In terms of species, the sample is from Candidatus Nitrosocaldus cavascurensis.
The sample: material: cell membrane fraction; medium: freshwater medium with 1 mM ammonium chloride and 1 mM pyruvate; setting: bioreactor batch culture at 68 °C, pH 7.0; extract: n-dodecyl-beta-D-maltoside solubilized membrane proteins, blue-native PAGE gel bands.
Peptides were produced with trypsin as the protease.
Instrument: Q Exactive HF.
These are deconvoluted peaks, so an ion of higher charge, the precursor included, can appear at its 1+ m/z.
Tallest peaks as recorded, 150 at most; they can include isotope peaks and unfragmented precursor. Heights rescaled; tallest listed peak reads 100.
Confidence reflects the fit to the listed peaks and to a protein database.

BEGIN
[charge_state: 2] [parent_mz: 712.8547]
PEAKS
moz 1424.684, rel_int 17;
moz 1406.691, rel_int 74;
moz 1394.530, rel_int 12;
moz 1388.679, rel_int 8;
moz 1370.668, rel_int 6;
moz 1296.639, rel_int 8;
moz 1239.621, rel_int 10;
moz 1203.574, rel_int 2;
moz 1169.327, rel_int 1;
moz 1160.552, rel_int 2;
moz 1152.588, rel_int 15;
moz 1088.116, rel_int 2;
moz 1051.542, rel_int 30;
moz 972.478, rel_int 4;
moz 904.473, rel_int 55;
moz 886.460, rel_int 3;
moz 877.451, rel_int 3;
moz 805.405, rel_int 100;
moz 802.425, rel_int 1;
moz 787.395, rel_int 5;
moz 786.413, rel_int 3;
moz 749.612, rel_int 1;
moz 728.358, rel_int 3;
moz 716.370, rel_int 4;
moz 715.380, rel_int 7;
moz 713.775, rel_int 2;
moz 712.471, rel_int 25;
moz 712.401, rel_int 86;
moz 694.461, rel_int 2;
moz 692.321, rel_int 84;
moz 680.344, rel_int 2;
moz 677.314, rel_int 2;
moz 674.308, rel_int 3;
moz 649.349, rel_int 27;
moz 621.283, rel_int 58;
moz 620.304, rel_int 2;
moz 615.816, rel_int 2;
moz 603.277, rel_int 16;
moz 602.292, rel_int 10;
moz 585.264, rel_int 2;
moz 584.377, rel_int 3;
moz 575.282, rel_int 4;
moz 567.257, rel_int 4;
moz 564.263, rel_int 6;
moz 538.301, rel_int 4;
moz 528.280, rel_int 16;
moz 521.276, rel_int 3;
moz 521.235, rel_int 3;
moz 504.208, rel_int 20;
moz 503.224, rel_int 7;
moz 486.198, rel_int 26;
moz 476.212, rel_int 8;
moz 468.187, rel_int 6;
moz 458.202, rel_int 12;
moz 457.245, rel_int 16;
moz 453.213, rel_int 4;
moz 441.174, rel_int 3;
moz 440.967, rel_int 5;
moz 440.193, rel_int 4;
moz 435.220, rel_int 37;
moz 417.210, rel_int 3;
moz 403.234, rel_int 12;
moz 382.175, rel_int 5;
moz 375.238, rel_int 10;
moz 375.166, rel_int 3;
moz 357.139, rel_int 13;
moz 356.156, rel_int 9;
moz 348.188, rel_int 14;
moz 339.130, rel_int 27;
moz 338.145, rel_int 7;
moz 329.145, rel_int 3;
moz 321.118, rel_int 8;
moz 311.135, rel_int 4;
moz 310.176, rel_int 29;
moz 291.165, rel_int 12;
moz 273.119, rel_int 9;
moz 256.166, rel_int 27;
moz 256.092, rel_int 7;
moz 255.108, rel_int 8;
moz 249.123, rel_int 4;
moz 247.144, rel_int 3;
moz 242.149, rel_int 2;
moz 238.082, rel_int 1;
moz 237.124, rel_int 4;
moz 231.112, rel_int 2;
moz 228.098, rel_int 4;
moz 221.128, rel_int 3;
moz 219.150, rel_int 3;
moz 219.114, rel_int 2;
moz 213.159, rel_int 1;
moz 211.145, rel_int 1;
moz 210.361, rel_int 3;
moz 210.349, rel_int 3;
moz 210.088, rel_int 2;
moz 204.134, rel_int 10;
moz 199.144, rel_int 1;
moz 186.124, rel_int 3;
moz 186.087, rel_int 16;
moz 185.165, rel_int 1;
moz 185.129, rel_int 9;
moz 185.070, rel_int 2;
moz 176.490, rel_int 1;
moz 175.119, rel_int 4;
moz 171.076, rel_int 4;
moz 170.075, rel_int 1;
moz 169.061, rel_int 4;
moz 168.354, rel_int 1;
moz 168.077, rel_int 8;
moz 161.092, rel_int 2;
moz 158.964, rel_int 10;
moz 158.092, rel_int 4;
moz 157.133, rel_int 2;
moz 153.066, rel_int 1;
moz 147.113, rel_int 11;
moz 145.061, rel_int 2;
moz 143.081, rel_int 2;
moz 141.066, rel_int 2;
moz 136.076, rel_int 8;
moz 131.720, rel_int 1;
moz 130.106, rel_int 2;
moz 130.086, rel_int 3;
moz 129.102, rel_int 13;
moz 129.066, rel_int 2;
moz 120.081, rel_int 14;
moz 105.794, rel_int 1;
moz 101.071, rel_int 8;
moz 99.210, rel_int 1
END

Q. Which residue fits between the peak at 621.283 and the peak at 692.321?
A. That is a gap of 71.038, so it matches alanine (A) (residue mass 71.037).

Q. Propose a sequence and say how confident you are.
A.
1. QGSTFVLAGESGSGK (99%)

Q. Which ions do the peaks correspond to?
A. 101.071 is a1, 120.081 is imm F, 129.066 is AG internal, 129.102 is y1-H2O, 130.086 is y1-NH3, 130.106 is y1-H2O M+1, 145.061 is GS internal, 147.113 is y1, 157.133 is LA-CO internal, 158.092 is a2, 168.077 is b2-H2O, 169.061 is b2-NH3, 185.129 is LA internal, 185.165 is VL-CO internal, 186.087 is b2, 186.124 is y2-H2O, 204.134 is y2, 213.159 is VL internal, 219.150 is FV-CO internal, 221.128 is TF-CO internal, 231.112 is TF-H2O internal, 242.149 is LAG internal, 247.144 is FV internal, 249.123 is TF internal, 255.108 is b3-H2O, 256.092 is b3-NH3, 273.119 is b3, 291.165 is y3, 348.188 is y4, 356.156 is b4-H2O, 357.139 is b4-NH3, 417.210 is y5-H2O, 435.220 is y5, 503.224 is b5-H2O, 504.208 is b5-NH3, 521.235 is b5, 564.263 is y6, 602.292 is b6-H2O, 603.277 is b6-NH3, 620.304 is b6, 621.283 is y7, 674.308 is y8-H2O, 692.321 is y8, 715.380 is b7-H2O, 786.413 is b8-H2O, 787.395 is b8-NH3, 805.405 is y9, 886.460 is y10-H2O, 904.473 is y10, 972.478 is b10-H2O, 1051.542 is y11, 1152.588 is y12, 1203.574 is b13-H2O, 1239.621 is y13, 1296.639 is y14

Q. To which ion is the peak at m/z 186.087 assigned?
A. It is b2 at m/z 186.087: the first 2 residues (QG), charge 1+.

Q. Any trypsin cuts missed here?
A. No site was missed.